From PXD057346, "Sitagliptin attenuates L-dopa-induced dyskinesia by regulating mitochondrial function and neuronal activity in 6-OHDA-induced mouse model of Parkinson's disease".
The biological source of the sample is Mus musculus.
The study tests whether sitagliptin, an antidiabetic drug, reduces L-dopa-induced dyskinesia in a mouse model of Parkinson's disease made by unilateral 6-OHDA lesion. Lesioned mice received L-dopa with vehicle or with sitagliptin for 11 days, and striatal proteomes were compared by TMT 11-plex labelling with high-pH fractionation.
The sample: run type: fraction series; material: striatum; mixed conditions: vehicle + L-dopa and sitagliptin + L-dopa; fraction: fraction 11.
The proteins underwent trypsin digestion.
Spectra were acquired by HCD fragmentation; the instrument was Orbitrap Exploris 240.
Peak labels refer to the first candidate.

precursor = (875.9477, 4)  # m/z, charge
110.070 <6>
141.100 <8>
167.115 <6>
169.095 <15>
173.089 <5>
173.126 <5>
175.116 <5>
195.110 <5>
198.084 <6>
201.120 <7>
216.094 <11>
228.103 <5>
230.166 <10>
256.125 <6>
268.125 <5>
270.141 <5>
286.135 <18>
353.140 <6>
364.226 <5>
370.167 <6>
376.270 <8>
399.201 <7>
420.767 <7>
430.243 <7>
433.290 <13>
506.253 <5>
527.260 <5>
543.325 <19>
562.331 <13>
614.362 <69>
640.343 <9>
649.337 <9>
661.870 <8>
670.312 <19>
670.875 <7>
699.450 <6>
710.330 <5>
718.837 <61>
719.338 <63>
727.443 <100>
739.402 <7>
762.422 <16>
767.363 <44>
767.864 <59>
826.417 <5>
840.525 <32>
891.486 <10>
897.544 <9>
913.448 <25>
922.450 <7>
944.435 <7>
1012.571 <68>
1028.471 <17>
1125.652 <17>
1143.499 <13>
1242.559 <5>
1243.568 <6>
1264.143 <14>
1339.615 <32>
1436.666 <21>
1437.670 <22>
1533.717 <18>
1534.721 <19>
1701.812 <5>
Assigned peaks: y1 +R 175.116, y3 +HS 399.201, y4 +Q 527.260, y5 +L 640.343, y6 +W 826.417, y7 +S 913.448, y8 +D 1028.471, y9 +D 1143.499, y10 +V 1242.559, y11 +P 1339.615, y11^2 670.312, y12 +P 1436.666, y12^2 718.837, y13 +P 1533.717, y13^2 767.363, y15 +PA 1701.812, b2 +[TMT6plex]-EA 430.243, b3 +L 543.325, b4 +A 614.362, b5 +I 727.443, b6 +I 840.525, b7 +G 897.544, b8 +D 1012.571, b9 +I 1125.652, y12-17^2 710.330, a5 699.450, int(PA-28) 141.100, int(PP-28) 167.115, int(PA) 169.095, int(TA) 173.089, int(TV-28) 173.126, int(PP) 195.110, int(NT-18) 198.084, int(TV) 201.120, int(NT) 216.094, int(TPA) 270.141, int(IGD) 286.135, int(PPPVD) 506.253, imm(H) 110.070, intact tag 230.166, y12^2+i 719.338, y13^2+i 767.864, y10+i 1243.568, y12+i 1437.670, y13+i 1534.721
ID: [TMT6plex]-EALAIIGDINTATVSTPAPPPVDDSWLQHSR
Reliability: 99%
Alternative assignments: none found
Formula: C152[13C]4H247N40[15N]O50
Theoretical neutral mass: 3499.8150 Da
Error: -15.2 ppm
Cleavages seen: 21 of 30
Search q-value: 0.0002
Protein: Dynamin-3 (Dnm3, Q8BZ98)
Organism: Mus musculus
Neutral mass: 3499.762 Da